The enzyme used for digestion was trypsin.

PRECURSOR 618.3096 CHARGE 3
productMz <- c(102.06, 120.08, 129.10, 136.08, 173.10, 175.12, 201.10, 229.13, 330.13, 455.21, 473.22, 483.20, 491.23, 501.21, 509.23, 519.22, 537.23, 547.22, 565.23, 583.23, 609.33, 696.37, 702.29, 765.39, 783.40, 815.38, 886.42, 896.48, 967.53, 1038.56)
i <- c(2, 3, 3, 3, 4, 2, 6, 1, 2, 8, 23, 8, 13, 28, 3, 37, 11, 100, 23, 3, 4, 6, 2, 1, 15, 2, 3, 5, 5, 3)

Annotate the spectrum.
783.40 = y7; 696.37 = y6; 896.48 = y8; 967.53 = y9; 609.33 = y5; 1038.56 = y10; 886.42 = b9; 136.08 = immonium Y; 330.13 = b3; 702.29 = b7; 815.38 = b8; 175.12 = y1; 102.06 = immonium E; 765.39 = y7-H2O

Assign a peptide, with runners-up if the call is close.
AEEVASDIAALSSYGTIR - 0.90

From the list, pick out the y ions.
y1, y5, y6, y7, y8, y9 and y10.

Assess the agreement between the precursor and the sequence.
Theoretical m/z 618.3144; mass error -7.8 ppm.

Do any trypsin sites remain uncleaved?
None.

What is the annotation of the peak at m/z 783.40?
At m/z 783.40 the ion is y7, which denotes the last 7 residues (SSYGTIR), charge 1+.